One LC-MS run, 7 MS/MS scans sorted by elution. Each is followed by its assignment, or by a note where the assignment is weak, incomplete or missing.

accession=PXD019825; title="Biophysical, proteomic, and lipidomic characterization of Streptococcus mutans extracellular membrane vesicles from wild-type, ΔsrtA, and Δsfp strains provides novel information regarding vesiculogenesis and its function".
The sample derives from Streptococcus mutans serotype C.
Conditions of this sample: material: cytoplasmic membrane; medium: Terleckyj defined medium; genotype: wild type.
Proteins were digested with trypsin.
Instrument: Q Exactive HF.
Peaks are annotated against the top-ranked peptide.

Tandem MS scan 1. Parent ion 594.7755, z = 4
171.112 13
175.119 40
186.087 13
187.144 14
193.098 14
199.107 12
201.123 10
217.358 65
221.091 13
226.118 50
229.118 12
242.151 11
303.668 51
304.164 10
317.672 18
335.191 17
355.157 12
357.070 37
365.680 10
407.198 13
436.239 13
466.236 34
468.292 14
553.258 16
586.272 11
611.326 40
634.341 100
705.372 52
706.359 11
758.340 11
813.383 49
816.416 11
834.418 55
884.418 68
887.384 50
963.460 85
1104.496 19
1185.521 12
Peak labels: y1 +R = 175.119, y2 +E = 304.164, y5 +GHL = 611.326, y7 +SD = 813.383, y7++ = 407.198, y8 +A = 884.418, y10 +GY = 1104.496, b4 = 466.236, b6 +EY = 758.340, b7 +E = 887.384, a2 = 187.144
Assignment: TLNHEYEVTGQGYASDGHLER
Certainty: 90%

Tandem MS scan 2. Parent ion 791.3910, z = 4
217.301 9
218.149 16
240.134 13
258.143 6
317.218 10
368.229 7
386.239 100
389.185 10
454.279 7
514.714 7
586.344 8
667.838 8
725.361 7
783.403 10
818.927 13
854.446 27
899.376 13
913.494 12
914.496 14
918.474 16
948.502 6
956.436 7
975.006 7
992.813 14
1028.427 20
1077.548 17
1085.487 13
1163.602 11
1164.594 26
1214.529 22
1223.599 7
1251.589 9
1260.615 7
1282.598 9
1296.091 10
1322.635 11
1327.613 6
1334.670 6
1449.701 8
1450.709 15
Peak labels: y2 +AK = 218.149, y4 +PA = 386.239, y9 = 948.502, y10 +E = 1077.548, y14++ = 783.403, y15++ +A = 818.927, y16++ +A = 854.446, y17++ +Q = 918.474, y18++ +L = 975.006, y27+++ = 992.813, b9 = 956.436, b10 +E = 1085.487, b11 +E = 1214.529, b12 +L = 1327.613, y4-H2O = 368.229, internal PAA = 240.134
Assignment: SVN(+0.98)GREPSQEELQAAFQRGEFSQTVPAAK
Certainty: 60%
Not ruled out: SVNGREPSQ(+0.98)EELQAAFQRGEFSQTVPAAK (prob. 30%)

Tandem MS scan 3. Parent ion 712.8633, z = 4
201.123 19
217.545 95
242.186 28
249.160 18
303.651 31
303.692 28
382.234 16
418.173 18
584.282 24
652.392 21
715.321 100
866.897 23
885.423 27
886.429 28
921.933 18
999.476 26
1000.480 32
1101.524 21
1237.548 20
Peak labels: y4 = 584.282, y5 +M = 715.321, y7 +GI = 885.423, y8 +N = 999.476, b2 +LK = 242.186, y7 iso1 = 886.429, y8 iso1 = 1000.480
Assignment: LKGYQSIVVQHEIDHTNGIMFFDR via the M+1 peak
Certainty: 55%

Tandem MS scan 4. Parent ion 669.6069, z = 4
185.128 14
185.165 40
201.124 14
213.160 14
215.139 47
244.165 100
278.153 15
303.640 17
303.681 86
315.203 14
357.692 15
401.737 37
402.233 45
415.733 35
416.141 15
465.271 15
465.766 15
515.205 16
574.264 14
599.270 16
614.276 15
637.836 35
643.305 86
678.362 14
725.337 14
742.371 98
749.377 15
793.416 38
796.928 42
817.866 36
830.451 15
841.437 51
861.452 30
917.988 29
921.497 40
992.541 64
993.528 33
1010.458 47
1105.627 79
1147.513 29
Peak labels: y2 +PK = 244.165, y3 +A = 315.203, y4 +S = 402.233, y7 +DYI = 793.416, y8 +K = 921.497, y9 +A = 992.541, y10 +I = 1105.627, y15++ = 796.928, y16++ +E = 861.452, y17++ +L = 917.988, b6 = 643.305, b7 +V = 742.371, b8 +V = 841.437, b7-NH3 = 725.337, internal IA = 185.128, internal VL-CO = 185.165, internal IS = 201.124, internal VL = 213.160, internal TI = 215.139, internal N(+0.98)GQD = 416.141
Assignment: VKN(+0.98)GQDVVLEDGTTIIAKDYISAPK
Certainty: 80%
Not ruled out: VKNGQ(+0.98)DVVLEDGTTIIAKDYISAPK (prob. 10%)

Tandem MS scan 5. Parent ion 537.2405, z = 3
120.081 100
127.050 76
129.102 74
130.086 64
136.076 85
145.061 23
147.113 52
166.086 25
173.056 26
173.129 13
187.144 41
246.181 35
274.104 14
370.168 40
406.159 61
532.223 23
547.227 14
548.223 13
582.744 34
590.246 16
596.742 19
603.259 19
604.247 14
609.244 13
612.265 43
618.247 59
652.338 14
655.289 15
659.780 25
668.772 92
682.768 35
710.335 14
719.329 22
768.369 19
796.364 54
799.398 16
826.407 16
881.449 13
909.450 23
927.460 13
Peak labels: y1 +K = 147.113, y2 +V = 246.181, y6 = 799.398, y10++ = 612.265, y12++ +TI = 719.329, b2 +GD = 173.056, b3 +T = 274.104, y1-H2O = 129.102, y1-NH3 = 130.086, y10-H2O++ = 603.259, a2 = 145.061, F immonium = 120.081, Y immonium = 136.076
Assignment: GDTITVADFYNEVK with a calcium ion in place of two protons (+37.947 Da); the site is not settled
Certainty: 90%

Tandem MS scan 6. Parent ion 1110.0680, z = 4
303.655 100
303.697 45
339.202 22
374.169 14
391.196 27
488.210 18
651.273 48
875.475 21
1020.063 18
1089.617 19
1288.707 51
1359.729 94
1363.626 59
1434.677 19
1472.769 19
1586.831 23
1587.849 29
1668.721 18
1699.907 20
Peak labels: y7 = 875.475, y9 +TI = 1089.617, y11 +AQ = 1288.707, y12 +A = 1359.729, y14 +N(+0.98)L = 1587.849, y18++ = 1020.063, b3 +QYV = 391.196, b3-NH3 = 374.169, b4-NH3 = 488.210, b5-NH3 = 651.273, internal PLQ = 339.202
Assignment: QYVNYMNAQLGIHQTYNTATSPLQLN(+0.98)LAAQTIQTKIEEK
Certainty: 50%

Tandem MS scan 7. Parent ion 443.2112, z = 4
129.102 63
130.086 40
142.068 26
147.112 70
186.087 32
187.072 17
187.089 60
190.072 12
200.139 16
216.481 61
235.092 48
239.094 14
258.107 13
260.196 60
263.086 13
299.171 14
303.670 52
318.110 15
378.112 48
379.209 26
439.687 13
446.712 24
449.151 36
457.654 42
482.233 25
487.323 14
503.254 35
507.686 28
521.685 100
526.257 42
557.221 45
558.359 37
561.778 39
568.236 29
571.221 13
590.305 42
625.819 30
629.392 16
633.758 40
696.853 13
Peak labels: y1 +K = 147.112, y2 +I = 260.196, y4 +NI = 487.323, y5 +A = 558.359, y6 +A = 629.392, y11++ = 590.305, y12++ +A = 625.819, y14++ +AA = 696.853, b2 +MM = 263.086, b3 +D = 378.112, b4 +A = 449.151, y1-H2O = 129.102, y1-NH3 = 130.086, y9-H2O++ = 503.254, a2 = 235.092, internal DAA = 258.107, internal QVA = 299.171, internal MDA = 318.110
Assignment: MMDAAAGVEQVAANIIK, carrying a calcium ion in place of two protons (+37.947 Da) at an undetermined site
Certainty: 90%